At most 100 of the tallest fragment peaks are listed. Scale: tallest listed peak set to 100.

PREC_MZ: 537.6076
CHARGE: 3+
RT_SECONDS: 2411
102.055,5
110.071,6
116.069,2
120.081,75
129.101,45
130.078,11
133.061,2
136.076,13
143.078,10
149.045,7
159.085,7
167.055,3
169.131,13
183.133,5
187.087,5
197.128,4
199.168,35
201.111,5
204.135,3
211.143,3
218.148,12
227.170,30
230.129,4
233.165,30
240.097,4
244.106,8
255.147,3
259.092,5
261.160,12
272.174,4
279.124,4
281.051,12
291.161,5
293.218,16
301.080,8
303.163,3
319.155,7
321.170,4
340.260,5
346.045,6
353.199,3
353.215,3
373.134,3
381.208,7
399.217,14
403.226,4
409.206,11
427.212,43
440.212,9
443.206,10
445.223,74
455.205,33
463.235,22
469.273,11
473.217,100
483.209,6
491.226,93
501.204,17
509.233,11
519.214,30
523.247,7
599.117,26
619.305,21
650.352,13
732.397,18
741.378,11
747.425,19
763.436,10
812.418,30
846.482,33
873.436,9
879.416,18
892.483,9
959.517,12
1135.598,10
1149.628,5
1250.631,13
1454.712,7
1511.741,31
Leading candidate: VGGFN[Deamidated]DKEIGEVFAK
Reliability: fairly confident
Competing matches: none found
Mods: deamidation on N5
Precursor mass error: +1.4 ppm
Explained intensity: 18%
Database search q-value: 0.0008
Measured neutral mass: 1609.801 Da
Interpreted peaks: 102.055 [imm. E], 120.081 [imm. F], 129.101 [a2], 218.148 [y2], 650.352 [y6], 763.436 [y7], 892.483 [y8], 1135.598 [y10], 1250.631 [y11], 1454.712 [y13], 1511.741 [y14]

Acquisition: The proteins were cleaved with trypsin.